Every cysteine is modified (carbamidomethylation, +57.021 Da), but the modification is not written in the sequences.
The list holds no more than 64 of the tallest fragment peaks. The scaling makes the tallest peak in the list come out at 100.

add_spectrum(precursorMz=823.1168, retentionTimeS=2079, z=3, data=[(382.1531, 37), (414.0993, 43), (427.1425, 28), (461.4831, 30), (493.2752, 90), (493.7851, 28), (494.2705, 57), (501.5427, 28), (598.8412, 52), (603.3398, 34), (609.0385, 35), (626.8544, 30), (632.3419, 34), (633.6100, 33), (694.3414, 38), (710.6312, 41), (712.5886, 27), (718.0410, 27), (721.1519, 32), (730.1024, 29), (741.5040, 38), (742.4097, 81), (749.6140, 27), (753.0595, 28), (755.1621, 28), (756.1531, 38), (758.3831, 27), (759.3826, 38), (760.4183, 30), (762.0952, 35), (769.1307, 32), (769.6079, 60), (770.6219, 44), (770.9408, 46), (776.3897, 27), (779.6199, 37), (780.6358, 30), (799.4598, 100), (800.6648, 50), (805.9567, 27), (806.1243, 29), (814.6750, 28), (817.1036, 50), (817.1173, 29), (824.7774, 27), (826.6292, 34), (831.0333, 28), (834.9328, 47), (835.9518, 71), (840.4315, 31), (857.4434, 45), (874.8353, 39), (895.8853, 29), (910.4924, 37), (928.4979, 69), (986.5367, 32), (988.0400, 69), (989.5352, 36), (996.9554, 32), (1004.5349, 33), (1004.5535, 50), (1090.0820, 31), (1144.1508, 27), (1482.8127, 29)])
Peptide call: PGPQLHQVKPLGSTVEPQIQSVK
Est. probability: 90%
Could also be: none found
Molecular formula: C110H183N31O33
Calculated mass: 2466.3595 Da
Explained intensity: 25%
Bond coverage: 7 of 22
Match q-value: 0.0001
Cleavage: one end was not made by the enzyme
Stretches of unproven order: P1-L5, H6-Q7, P10-G12, S13-V15, P17-K23
Peak annotations:
* 493.2752 = b5
* 626.8544 = b12²⁺
* 758.3831 = b7
* 799.4598 = y7
* 805.9567 = y15²⁺
* 817.1173 = p-H2O³⁺
* 834.9328 = b16²⁺
* 840.4315 = b8-NH3
* 857.4434 = b8
* 910.4924 = y8-H2O
* 928.4979 = y8
* 988.0400 = y18²⁺
* 1482.8127 = y14

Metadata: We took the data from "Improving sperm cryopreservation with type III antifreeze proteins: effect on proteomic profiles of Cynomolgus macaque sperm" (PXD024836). The sample: organism: Macaca fascicularis; material: sperm. Proteolysis: trypsin. What were the spectra measured on? timsTOF Pro.